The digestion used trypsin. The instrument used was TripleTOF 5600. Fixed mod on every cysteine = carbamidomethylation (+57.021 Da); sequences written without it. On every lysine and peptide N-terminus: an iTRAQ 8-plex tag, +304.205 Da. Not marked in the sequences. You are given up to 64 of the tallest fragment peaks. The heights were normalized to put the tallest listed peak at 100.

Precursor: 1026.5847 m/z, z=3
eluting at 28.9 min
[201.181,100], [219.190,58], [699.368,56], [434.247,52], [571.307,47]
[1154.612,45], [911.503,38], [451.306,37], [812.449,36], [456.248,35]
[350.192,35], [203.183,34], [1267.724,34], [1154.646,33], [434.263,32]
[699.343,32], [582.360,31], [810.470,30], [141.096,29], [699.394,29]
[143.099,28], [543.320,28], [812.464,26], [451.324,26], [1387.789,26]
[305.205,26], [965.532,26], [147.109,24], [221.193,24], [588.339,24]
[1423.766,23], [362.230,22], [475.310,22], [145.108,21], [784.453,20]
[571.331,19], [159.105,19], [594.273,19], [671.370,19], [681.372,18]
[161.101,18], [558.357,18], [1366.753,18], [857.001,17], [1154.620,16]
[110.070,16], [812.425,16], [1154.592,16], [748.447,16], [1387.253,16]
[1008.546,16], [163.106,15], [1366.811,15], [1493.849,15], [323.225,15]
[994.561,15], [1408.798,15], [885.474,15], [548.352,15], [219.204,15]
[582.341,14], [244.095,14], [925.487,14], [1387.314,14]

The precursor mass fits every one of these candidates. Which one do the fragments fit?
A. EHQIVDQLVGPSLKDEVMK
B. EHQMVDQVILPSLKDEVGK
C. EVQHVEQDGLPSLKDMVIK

A, i.e. EHQIVDQLVGPSLKDEVMK. Count of matched b and y ions: 12 for A, 5 for B and 4 for C.

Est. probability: 99%
Assigned peaks: b3 699.368, b2 571.307, b7 1154.612, internal QIVD 456.248, b3^2+ 350.192, b1 434.263, y2 582.360, y4 810.470, a2 543.320, b4 812.464, y1 451.324, b10 1423.766, a3 671.370, b3-H2O 681.372, b9 1366.753, imm H 110.070, internal SLKD 748.447, b6-H2O 1008.546, y5 925.487